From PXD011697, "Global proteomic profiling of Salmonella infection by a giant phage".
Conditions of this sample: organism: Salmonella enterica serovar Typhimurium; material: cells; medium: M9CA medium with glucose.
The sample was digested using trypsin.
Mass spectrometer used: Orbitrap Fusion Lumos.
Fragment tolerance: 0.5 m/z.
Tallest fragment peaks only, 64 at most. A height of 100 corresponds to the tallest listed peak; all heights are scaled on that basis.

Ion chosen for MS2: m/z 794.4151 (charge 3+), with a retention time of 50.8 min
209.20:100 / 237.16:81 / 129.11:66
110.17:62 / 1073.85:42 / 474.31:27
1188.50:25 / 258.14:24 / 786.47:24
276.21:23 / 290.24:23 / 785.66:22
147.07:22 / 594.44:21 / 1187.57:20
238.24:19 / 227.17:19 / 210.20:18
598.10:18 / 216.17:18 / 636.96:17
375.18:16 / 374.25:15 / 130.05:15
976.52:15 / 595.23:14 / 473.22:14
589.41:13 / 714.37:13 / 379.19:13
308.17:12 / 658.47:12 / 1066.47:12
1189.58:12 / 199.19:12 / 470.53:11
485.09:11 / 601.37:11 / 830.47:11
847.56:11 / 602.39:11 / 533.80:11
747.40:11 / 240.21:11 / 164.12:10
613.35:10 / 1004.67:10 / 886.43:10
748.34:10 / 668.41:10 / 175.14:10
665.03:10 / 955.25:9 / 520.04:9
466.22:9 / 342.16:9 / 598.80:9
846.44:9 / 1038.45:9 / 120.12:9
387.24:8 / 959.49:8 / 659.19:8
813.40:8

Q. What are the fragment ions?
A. 110.17 Imm-H, 120.12 Imm-F, 129.11 y1-H2O, 147.07 y1, 209.20 a2, 237.16 b2, 258.14 y2-H2O, 276.21 y2, 308.17 b3, 374.25 y7++, 375.18 y3, 379.19 b4, 466.22 b5, 474.31 y4, 533.80 b10++, 589.41 y5, 594.44 y11++ or b6, 598.10 b11++, 658.47 y12++, 747.40 y7, 846.44 y8, 1187.57 y11

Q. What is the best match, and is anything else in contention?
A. HVAASKPEFVKPEDVSADVVEK [99%]

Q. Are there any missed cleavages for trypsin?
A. Missed cleavages: none.